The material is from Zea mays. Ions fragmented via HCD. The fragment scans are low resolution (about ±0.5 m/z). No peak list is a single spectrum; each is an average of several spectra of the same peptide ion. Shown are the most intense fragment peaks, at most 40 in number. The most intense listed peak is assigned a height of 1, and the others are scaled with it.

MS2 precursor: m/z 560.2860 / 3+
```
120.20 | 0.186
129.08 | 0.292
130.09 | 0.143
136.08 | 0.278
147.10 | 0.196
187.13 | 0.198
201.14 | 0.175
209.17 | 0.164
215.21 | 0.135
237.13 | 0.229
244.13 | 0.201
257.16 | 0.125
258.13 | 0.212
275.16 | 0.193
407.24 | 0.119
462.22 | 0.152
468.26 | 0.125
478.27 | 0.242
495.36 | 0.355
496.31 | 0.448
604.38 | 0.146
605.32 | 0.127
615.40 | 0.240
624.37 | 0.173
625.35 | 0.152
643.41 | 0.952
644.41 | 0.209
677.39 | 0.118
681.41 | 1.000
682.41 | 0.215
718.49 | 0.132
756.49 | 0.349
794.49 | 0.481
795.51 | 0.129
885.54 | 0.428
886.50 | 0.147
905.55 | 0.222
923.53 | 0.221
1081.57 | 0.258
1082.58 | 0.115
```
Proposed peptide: HVSTAFLELGEGYQK
Reliability: 0.99
Alternatives: -
Modified residues: none | Calculated mass: 1677.8362 Da | Share of listed intensity explained: 77% | Order not shown by the fragments: H1-V2, S3-A5, G12-Y13
Ions assigned: imm F (120.20), imm Y (136.08), y(1)+ (147.10), a(2)+ (209.17), b(2)+ (237.13), y(2)-H2O+ (257.16), y(2)-NH3+ (258.13), y(2)+ (275.16), b(4)-H2O+ (407.24), y(8)++ (462.22), b(5)-H2O+ or y(4)-NH3+ (478.27), y(4)+ (495.36), b(5)+ (496.31), a(6)+ (615.40), y(5)+ (624.37), b(6)+ (643.41), b(6)+ 13C (644.41), y(6)+ (681.41), y(6)+ 13C (682.41), b(7)+ (756.49), y(7)+ (794.49), y(7)+ 13C (795.51), b(8)+ (885.54), b(8)+ 13C (886.50), y(8)-H2O+ (905.55), y(8)+ (923.53)